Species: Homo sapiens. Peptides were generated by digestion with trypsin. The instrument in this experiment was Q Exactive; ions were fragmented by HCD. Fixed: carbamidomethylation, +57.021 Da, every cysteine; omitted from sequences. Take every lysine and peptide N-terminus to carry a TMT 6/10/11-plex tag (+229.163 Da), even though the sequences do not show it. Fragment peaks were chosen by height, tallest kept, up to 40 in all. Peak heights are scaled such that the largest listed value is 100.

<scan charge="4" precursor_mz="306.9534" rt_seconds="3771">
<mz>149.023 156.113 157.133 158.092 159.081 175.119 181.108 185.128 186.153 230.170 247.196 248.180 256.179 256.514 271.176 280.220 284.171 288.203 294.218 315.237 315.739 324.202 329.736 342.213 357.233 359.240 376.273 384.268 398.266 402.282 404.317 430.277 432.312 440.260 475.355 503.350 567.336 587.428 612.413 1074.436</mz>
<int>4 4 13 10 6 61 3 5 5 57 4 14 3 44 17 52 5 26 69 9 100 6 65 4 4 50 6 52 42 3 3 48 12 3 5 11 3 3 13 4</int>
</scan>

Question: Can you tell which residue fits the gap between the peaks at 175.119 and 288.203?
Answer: The interval measures 113.084 and matches leucine or isoleucine (L/I), residue mass 113.084.

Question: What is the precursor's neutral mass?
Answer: Neutral mass: 1223.784 Da; formula: (m/z − 1.00728) × 4.

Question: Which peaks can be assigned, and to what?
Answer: 175.119 = y1+, 288.203 = y2+, 359.240 = y3+, 430.277 = y4+, 567.336 = y5+, 284.171 = y5++, 587.428 = b1+, 294.218 = b1++, 329.736 = b2++, 398.266 = b3++, 158.092 = y1-NH3+, 271.176 = y2-NH3+, 342.213 = y3-NH3+, 157.133 = internal AI-CO, 185.128 = internal AI, 230.170 = intact tag

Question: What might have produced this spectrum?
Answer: KAHAAIR
Assignment confidence: high

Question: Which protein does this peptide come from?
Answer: Large ribosomal subunit protein uL18 (RPL5, P46777), residues 242 to 248.

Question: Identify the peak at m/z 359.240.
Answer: The peak at m/z 359.240 is y3+: the last 3 residues (AIR), charge 1+.